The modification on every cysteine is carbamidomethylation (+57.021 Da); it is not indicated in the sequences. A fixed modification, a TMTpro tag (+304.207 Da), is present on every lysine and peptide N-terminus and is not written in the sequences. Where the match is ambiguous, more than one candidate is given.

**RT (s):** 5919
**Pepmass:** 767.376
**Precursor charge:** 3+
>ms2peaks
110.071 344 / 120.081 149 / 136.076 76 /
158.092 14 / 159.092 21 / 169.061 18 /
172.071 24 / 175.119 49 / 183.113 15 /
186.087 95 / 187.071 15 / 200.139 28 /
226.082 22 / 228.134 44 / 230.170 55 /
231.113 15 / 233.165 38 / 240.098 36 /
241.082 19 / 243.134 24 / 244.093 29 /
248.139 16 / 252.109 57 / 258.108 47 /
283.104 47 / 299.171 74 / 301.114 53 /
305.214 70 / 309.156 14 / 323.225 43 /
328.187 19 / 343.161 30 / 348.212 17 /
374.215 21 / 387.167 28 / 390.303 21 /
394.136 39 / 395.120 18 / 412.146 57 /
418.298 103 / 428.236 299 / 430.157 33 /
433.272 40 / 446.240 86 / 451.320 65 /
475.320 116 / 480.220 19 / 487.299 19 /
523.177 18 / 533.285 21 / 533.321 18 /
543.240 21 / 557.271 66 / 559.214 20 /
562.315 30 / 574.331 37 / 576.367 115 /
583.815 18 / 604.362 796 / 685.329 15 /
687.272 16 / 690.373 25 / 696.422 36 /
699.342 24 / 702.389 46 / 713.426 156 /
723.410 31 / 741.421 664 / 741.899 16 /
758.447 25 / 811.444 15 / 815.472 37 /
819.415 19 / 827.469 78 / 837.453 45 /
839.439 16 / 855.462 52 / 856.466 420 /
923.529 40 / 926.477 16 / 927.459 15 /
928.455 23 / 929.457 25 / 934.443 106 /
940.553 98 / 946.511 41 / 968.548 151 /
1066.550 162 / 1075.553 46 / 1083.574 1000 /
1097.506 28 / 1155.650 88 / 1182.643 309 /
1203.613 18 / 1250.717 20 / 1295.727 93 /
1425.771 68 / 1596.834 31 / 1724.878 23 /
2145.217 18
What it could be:
1. QEQEDYQEMLQSLAQR: fairly high, 90%
Chemical formula: C90[13C]7H155N25[15N]2O35S
Calculated mass: 2299.1075 Da
Intensity explained: 9%
Bonds covered: 14 of 15
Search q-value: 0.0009
Protein match: Regulator of nonsense transcripts 2 (Upf2, A2AT37)
Observed mass: 2299.106 Da
Order not shown by the fragments: A14-Q15
Peak identities:
136.076: immonium Y
158.092: y1-17
175.119: y1
305.214: whole tag
374.215: y3
433.272: b1
487.299: y4
562.315: b2
574.331: y5
690.373: b3
702.389: y6
815.472: y7
819.415: b4
934.443: b5
946.511: y8
1075.553: y9
1097.506: b6
1203.613: y10

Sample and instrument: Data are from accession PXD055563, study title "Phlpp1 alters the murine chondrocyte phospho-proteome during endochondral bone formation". This sample is of Mus musculus origin. Experimental condition: material: chondrocytes; extract: total protein (unenriched); fraction: 05. The peptides come from proteins digested with trypsin. Spectrometer: Orbitrap Fusion Lumos.